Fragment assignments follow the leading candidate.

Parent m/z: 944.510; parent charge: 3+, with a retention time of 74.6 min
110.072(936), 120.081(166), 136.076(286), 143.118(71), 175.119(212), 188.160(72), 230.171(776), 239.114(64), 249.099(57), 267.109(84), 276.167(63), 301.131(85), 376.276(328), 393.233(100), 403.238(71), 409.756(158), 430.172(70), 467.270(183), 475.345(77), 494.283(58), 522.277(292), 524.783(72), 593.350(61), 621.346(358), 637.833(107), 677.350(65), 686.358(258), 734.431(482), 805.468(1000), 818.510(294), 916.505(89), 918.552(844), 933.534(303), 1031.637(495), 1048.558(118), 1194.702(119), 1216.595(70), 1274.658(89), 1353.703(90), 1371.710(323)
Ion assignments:
m/z 175.119: y1 +R
m/z 818.510: y5
m/z 409.756: y5^2
m/z 933.534: y6 +D
m/z 467.270: y6^2
m/z 1048.558: y7 +D
m/z 524.783: y7^2
m/z 1274.658: y9 +PE
m/z 637.833: y9^2
m/z 1371.710: y10 +P
m/z 686.358: y10^2
m/z 393.233: b1 +[TMT6plex]-Y
m/z 522.277: b2 +E
m/z 621.346: b3 +V
m/z 734.431: b4 +L
m/z 805.468: b5 +A
m/z 918.552: b6 +L
m/z 1031.637: b7 +L
m/z 1194.702: b8 +Y
m/z 916.505: y6-17
m/z 1353.703: y10-18
m/z 677.350: y10-18^2
m/z 494.283: a2
m/z 593.350: a3
m/z 239.114: int HE-28
m/z 249.099: int HE-18
m/z 267.109: int HE
m/z 301.131: int YH
m/z 430.172: int YHE
m/z 110.072: imm H
m/z 136.076: imm Y
m/z 230.171: whole tag
Possible identities:
#1 [TMT6plex]-YEVLALLYHEPPEDDK[TMT6plex]ASQR (secure, 99%)
Modifications: a TMT 6/10/11-plex tag on the N-terminus and a TMT 6/10/11-plex tag on K16
Calculated mass: 2830.4907 Da
Intensity explained: 90%
Protein match: Calsequestrin-1 (Casq1, O09165)
Neutral mass: 2830.508 Da

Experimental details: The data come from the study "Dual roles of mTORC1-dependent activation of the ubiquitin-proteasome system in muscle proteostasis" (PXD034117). Biological source: Mus musculus. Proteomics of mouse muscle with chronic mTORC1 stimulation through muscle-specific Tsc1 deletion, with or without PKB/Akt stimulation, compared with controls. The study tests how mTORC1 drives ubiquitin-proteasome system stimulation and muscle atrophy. Peptides were generated by digestion with trypsin. The instrument was Q Exactive HF.